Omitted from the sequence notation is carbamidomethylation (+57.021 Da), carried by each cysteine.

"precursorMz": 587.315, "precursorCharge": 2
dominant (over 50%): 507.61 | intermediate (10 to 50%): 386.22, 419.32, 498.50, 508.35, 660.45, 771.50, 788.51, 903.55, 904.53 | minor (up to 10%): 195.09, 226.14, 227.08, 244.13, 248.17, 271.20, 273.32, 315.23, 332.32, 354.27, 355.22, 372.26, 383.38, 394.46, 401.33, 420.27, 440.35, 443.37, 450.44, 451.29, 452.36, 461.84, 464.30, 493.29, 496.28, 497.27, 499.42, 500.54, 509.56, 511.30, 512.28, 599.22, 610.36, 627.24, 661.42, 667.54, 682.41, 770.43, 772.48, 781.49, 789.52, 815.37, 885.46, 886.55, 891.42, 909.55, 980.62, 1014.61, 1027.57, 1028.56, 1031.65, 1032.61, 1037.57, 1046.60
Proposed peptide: AAQDQIGASGKK
Posterior probability: 0.99
Intensity explained: 61% | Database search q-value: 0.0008 | Organism: Bdellovibrio bacteriovorus | Residues whose order the peaks leave open: I6-A8, G10-K11
Ions assigned: b3+ (271.20) | y3-NH3+ (315.23) | y3+ (332.32) | b4+ (386.22) | y4-H2O+ (401.33) | y4+ (419.32) | y4+ isotope (420.27) | b5-H2O+ (496.28) | b5-NH3+ (497.27) | y10-H2O++ (507.61) | b6-NH3+ (610.36) | y7+ (660.45) | y7+ isotope (661.42) | y8-H2O+ (770.43) | y8-NH3+ (771.50) | y8-NH3+ isotope (772.48) | y8+ (788.51) | y8+ isotope (789.52) | y9-H2O+ (885.46) | y9+ (903.55) | y9+ isotope (904.53) | y10-NH3+ (1014.61) | b11+ (1027.57) | y10+ (1031.65) | y10+ isotope (1032.61)

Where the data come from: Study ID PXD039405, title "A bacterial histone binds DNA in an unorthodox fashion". Experimental condition: organism: Bdellovibrio bacteriovorus; material: cells; extract: sucrose gradient top fraction (soluble cytosolic proteins); method: LTQ Orbitrap Velos, CID, 120 min stepped gradient. The proteins had been digested by trypsin. The method of fragmentation was CID. Fragment m/z values are accurate only to about 0.5.